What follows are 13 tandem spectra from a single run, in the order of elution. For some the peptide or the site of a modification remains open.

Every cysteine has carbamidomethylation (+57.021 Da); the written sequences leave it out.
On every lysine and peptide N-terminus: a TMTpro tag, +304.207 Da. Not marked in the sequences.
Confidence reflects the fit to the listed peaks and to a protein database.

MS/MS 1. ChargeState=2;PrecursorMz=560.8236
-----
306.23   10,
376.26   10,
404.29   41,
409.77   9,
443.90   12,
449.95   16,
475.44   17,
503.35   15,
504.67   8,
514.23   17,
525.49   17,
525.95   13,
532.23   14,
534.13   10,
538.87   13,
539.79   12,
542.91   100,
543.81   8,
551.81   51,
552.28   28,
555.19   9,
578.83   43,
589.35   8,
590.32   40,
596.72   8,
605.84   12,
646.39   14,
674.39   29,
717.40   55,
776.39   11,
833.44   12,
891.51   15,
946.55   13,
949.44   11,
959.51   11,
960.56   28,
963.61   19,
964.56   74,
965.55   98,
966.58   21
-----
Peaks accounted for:
- 646.39: y8
- 717.40: y9 +A
- 404.29: b1 +V
- 475.44: b2 +A
- 946.55: b9
- 376.26: a1
- 532.23: y6 or b3
- 551.81: prec-H2O^2+
Possible sequences:
* VAGGTAGGAR, 99%

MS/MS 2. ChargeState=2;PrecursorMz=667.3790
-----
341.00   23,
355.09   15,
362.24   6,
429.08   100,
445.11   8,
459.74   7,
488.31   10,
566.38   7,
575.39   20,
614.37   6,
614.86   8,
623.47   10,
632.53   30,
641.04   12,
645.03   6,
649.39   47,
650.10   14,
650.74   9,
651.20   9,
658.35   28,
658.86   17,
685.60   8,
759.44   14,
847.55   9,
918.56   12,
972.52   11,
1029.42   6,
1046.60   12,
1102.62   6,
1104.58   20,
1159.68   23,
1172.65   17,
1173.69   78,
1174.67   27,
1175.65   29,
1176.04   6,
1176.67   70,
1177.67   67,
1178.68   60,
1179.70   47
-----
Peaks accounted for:
- 759.44: y8
- 972.52: y11 +GGV
- 362.24: b1 +G
- 575.39: b4 +GGV
- 847.55: b7 +SGQ
- 918.56: b8 +A
- 1046.60: b10 +GA
- 1159.68: b11 +L
- 1029.42: b10-NH3
- 658.35: prec-H2O^2+
Possible sequences:
* GGGVSGQAGALR, 90%

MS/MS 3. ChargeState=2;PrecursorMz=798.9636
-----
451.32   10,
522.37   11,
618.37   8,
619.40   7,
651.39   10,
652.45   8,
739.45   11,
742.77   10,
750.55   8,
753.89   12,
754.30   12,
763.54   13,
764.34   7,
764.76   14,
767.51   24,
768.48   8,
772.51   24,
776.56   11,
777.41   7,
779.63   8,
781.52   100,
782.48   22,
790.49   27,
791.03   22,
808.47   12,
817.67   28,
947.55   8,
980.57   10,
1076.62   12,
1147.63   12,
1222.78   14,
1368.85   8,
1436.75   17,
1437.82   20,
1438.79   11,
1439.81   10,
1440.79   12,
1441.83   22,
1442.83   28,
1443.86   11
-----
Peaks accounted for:
- 451.32: y1 +K
- 522.37: y2 +A
- 651.39: y3 +E
- 750.55: y4 +V
- 618.37: b4
- 772.51: b6-H2O
Possible sequences:
* ANGATAGVEAK, 90%

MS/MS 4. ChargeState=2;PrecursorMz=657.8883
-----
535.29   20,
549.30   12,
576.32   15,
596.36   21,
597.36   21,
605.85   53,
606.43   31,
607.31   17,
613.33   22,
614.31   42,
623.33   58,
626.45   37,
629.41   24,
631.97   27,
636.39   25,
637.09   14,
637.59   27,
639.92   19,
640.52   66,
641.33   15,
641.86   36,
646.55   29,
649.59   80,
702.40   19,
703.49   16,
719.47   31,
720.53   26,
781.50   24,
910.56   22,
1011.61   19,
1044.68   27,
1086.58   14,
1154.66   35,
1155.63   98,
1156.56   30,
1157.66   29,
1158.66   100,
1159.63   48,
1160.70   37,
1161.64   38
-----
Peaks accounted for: nothing assigned
Possible sequences: no confident match

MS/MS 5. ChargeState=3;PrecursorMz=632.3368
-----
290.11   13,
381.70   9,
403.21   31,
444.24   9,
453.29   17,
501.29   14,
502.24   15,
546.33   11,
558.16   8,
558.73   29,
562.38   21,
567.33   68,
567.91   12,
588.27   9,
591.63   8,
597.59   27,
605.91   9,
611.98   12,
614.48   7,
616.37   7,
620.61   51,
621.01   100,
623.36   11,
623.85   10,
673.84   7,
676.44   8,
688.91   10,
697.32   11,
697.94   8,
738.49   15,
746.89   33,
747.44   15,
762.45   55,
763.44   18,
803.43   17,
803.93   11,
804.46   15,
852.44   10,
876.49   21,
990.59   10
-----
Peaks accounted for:
- 290.11: y2 +DR
- 403.21: y3 +L
- 502.24: y4 +V
- 762.45: y6 +PY
- 381.70: y6^2+
- 876.49: y7 +N
- 990.59: y8 +N
- 546.33: y9^2+ +T
- 562.38: b3 +SAV
- 676.44: b5 +GG
- 453.29: b7^2+ +QT
- 567.33: b9^2+ +NN
- 697.32: b11^2+ +PY
- 746.89: b12^2+ +V
- 803.43: b13^2+ +L
- 444.24: b7-H2O^2+
- 501.29: b8-H2O^2+
- 763.44: y6 iso1
Possible sequences:
* SAVGGQTNNPYVLDR, 99%

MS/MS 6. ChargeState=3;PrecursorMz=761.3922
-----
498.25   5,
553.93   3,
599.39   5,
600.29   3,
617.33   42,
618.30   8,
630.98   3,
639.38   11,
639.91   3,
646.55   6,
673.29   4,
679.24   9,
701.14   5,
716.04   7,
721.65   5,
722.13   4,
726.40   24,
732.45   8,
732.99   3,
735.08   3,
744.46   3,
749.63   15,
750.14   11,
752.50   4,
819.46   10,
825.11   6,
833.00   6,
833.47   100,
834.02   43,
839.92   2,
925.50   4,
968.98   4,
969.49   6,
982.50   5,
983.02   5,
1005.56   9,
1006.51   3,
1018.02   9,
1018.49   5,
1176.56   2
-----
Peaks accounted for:
- 617.33: y6
- 553.93: y8^2+ +GK
- 639.38: y10^2+ +GN
- 732.45: y11^2+ +W
- 819.46: b5
- 1005.56: b6 +W
- 1176.56: b8 +GN
- 833.47: b10^2+ +GK
- 925.50: b12^2+ +PS
- 982.50: b13^2+ +N
- 1018.02: b14^2+ +A
- 599.39: y6-H2O
- 618.30: y6 iso1
- 1006.51: b6 iso1
Possible sequences:
* DANDVWGNGKPSNAQT, 99%

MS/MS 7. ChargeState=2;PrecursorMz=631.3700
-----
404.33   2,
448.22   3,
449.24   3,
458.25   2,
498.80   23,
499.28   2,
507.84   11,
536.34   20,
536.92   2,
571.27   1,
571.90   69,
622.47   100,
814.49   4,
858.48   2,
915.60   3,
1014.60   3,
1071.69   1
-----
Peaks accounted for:
- 448.22: y5
- 858.48: y9
- 404.33: b1 +V
- 814.49: b5
- 915.60: b6 +T
- 1014.60: b7 +V
- 1071.69: b8 +G
- 622.47: prec-H2O^2+
Possible sequences:
* VPEAITVGAT, 98%

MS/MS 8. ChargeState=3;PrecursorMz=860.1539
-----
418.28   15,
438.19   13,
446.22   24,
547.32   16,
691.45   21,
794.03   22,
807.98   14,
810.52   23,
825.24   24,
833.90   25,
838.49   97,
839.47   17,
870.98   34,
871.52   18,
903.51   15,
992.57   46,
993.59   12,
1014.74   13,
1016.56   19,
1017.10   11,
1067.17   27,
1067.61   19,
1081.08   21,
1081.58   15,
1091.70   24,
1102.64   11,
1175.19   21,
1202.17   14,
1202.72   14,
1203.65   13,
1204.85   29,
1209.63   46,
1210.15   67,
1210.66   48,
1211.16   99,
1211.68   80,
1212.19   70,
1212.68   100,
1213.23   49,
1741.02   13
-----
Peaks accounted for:
- 446.22: y4
- 1091.70: y7 +VNK
- 1204.85: y8 +L
- 1741.02: y14
- 870.98: y14^2+
- 1016.56: y17^2+ +SGF
- 1081.08: y18^2+ +E
- 418.28: b1 +L
- 547.32: b2 +E
- 691.45: b4 +SG
- 838.49: b5 +F
- 1067.17: b15^2+
- 1202.72: b18^2+ +PSS
- 810.52: a5
- 794.03: y12^2+ or b13^2+
- 992.57: y6 or b7
- 839.47: b5 iso1
Possible sequences:
* LESGFPGPGEVLVNKPSSR, 99%

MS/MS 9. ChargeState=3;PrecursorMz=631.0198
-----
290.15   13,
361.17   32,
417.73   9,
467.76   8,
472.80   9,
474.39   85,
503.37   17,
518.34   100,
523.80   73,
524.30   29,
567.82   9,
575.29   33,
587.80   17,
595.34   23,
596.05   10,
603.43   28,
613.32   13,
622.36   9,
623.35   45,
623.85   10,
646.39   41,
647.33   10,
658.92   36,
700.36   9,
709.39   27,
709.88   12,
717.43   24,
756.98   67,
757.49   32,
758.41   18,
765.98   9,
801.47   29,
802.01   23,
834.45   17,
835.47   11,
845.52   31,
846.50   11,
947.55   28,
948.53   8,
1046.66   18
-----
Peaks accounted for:
- 290.15: y2 +DR
- 361.17: y3 +A
- 474.39: y4 +L
- 575.29: y5 +T
- 646.39: y6 +A
- 717.43: y7 +A
- 845.52: y8 +Q
- 472.80: y9^2+ +V
- 834.45: b5
- 947.55: b6 +L
- 1046.66: b7 +V
- 523.80: b7^2+
- 587.80: b8^2+ +Q
- 623.35: b9^2+ +A
- 658.92: b10^2+ +A
- 709.39: b11^2+ +T
- 765.98: b12^2+ +L
- 801.47: b13^2+ +A
- 756.98: b12-H2O^2+
- 700.36: y7-NH3 or b11-H2O^2+
- 647.33: y6 iso1
- 835.47: b5 iso1
- 846.50: y8 iso1
- 948.53: b6 iso1
Possible sequences:
* ITDEALVQAATLADR, 99%

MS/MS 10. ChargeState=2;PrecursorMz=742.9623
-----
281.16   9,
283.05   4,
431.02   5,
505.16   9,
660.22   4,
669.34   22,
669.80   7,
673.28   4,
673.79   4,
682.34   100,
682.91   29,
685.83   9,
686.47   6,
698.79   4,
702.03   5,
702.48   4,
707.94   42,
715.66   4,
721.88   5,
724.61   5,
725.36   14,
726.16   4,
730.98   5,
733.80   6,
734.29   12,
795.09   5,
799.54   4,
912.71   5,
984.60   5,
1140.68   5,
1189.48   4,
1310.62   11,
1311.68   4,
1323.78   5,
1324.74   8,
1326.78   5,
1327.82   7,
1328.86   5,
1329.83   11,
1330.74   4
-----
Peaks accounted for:
- 984.60: y9
- 912.71: b6
- 1140.68: b8 +VE
- 669.34: b4-NH3 or y6-NH3
- 734.29: prec-H2O^2+
Possible sequences:
* PVGQLLVEAVR, 70%

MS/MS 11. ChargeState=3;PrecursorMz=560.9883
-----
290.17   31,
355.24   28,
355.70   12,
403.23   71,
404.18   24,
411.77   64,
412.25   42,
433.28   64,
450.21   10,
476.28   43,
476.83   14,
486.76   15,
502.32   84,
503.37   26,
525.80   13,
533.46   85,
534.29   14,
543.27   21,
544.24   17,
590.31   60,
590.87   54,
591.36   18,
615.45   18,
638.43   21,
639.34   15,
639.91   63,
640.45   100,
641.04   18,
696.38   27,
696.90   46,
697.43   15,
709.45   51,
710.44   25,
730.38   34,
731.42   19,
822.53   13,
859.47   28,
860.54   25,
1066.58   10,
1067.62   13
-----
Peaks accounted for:
- 290.17: y2 +DR
- 403.23: y3 +I
- 502.32: y4 +V
- 615.45: y5 +I
- 730.38: y6 +D
- 859.47: y7 +E
- 486.76: y8^2+ +I
- 638.43: b3 +AYV
- 709.45: b4 +A
- 355.24: b4^2+
- 822.53: b5 +I
- 476.28: b6^2+ +E
- 1066.58: b7 +D
- 590.31: b8^2+ +I
- 639.91: b9^2+ +V
- 696.90: b10^2+ +I
- 404.18: y3 iso1
- 503.37: y4 iso1
- 710.44: b4 iso1
- 731.42: y6 iso1
Possible sequences:
* AYVAIEDIVIDR, 99%

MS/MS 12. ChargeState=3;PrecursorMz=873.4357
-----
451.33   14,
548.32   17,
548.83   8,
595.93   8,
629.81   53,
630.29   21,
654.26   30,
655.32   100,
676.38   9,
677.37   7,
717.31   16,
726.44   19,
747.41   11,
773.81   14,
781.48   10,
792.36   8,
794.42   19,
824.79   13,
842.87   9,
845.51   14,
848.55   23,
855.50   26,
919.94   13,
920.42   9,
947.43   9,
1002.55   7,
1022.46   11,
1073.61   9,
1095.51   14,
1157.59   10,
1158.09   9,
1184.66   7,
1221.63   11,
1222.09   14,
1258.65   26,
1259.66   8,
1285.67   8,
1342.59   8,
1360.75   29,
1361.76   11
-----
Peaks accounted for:
- 1360.75: y14
- 794.42: b4
- 1095.51: b7 +PFG
- 1258.65: b8 +Y
- 629.81: b8^2+
- 792.36: b11^2+ +PDL
- 842.87: b12^2+ +T
- 1022.46: b15^2+ +TAW
- 1157.59: b18^2+ +SAL
- 1222.09: b20^2+ +GA
- 1342.59: y14-H2O
- 919.94: b14-H2O^2+
- 1259.66: b8 iso1
- 1361.76: y14 iso1
Possible sequences:
* ELSCPFGYPDLTTAWSALGATG, 60%

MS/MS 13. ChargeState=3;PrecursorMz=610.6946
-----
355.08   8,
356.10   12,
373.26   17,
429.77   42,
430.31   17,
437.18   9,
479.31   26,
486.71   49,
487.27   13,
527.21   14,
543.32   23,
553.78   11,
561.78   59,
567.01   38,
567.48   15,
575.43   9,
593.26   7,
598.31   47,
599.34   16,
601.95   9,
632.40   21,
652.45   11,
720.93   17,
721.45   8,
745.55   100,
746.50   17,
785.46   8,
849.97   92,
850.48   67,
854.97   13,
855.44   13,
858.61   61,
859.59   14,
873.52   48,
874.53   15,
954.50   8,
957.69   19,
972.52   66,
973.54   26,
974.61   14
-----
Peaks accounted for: nothing assigned
Possible sequences: no reliable match

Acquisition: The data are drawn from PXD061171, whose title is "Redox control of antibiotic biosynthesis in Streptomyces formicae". Sample from Streptomyces formicae. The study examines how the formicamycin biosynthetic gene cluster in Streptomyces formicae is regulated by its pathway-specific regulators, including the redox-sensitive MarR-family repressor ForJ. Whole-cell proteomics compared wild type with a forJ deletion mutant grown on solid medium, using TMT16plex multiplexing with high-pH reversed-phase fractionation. Sample conditions: material: whole-cell biomass; medium: SFM agar; time: 5 days growth. Proteolysis was carried out with trypsin. Precursors were fragmented using CID; instrument: Orbitrap Eclipse. MS2 resolution: low (0.5 m/z tolerance).